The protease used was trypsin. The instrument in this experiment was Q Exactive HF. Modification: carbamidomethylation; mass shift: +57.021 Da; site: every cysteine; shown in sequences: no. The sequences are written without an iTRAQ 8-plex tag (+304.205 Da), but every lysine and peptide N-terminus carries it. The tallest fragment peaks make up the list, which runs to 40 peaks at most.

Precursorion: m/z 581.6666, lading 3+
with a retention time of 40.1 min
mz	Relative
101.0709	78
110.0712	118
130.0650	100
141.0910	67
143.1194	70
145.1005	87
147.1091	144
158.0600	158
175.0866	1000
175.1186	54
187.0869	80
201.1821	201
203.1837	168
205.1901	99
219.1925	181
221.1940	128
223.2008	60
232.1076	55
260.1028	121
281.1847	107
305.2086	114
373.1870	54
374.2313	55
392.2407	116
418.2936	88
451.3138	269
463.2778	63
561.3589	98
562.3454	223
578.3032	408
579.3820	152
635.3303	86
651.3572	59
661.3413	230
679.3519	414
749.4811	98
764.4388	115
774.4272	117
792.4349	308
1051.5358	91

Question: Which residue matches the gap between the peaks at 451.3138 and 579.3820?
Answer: The spacing of 128.0682 matches glutamine (Q), whose residue mass is 128.0586.

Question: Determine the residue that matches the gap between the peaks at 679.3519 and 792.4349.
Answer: Peak-to-peak difference 113.0830; matches leucine or isoleucine (L/I), residue mass 113.0841.

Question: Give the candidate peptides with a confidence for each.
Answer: SADTLW(ox)GIQK
ID confidence: 90%
Runners-up: -

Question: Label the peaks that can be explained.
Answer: 101.0709: Q immonium | 305.2086: cleaved tag | 373.1870: internal-LW(ox)G | 392.2407: b1 | 451.3138: y1 | 463.2778: b2 | 561.3589: y2-H2O | 562.3454: y2-NH3 | 578.3032: b3 | 579.3820: y2 | 651.3572: a4 | 661.3413: b4-H2O | 679.3519: b4 | 749.4811: y4 | 764.4388: a5 | 774.4272: b5-H2O | 792.4349: b5 | 1051.5358: b7

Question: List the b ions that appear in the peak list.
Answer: b1, b2, b3, b4, b5 and b7.

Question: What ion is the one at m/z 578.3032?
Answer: mz=578.3032; ion=b3; description=the first 3 residues (SAD), charge 1+